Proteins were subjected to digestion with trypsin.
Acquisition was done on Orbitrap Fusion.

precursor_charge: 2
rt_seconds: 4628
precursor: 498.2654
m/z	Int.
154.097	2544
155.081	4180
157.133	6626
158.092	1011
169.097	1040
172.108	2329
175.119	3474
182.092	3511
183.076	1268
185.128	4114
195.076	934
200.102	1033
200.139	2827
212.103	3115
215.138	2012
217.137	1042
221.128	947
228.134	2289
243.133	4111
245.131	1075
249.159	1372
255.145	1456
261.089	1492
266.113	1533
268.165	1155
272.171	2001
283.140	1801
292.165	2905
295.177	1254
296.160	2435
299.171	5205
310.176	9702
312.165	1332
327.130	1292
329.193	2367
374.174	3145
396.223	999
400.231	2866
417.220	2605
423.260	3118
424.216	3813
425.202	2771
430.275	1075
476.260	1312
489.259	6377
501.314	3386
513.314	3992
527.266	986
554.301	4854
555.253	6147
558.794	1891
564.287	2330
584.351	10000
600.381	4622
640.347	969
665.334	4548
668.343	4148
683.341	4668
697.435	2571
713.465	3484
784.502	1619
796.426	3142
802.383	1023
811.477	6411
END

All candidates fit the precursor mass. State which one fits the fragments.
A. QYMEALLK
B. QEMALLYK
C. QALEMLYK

C; QALEMLYK. Matched b and y fragment ions: 0 for A, 2 for B and 6 for C.

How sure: 99%
Interpreted peaks:
310.176 → y_2
423.260 → y_3
554.301 → y_4
683.341 → y_5
796.426 → y_6
200.102 → b_2
292.165 → y_2-H2O
665.334 → y_5-H2O
182.092 → b_2-H2O
183.076 → b_2-NH3
295.177 → b_3-H2O
296.160 → b_3-NH3
424.216 → b_4-H2O
425.202 → b_4-NH3
555.253 → b_5-H2O
668.343 → b_6-H2O
172.108 → a_2
489.259 → precursor-H2O++
374.174 → int. LEM
Looks chimeric with: ALNIALAGPR, 2+, precursor 498.30. Ions: y_1 175.119, b_2 185.128, y_2 272.171, b_3 299.171, y_3 329.193, y_4 400.231, y_5 513.314, y_6 584.351, y_7 697.435, y_8 811.477